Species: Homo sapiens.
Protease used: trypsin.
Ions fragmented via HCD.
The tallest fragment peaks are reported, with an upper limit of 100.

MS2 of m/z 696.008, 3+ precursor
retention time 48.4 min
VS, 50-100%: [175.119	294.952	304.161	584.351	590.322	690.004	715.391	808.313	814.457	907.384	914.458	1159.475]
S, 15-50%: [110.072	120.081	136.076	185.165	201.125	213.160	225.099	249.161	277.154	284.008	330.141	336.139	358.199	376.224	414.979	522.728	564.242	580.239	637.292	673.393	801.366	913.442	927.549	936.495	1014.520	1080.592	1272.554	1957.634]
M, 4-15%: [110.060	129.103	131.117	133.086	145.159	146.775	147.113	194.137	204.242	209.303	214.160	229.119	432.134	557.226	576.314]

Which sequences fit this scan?
  RSLINMVLDHVEDMEER, 99%

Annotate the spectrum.
110.07 (imm H), 175.12 (y1), 185.17 (internal VL-CO), 201.13 (internal SL), 213.16 (internal VL), 229.12 (internal LD), 304.16 (y2), 358.20 (b6++), 522.73 (y8++), 564.24 (y4), 580.24 (y9++), 584.35 (b5), 590.32 (b10++), 690.00 (precursor-H2O+++), 715.39 (b6), 808.31 (y6), 814.46 (b7), 907.38 (y7), 927.55 (b8), 1159.48 (y9), 1272.55 (y10)

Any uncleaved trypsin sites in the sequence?
1 skipped, after R1.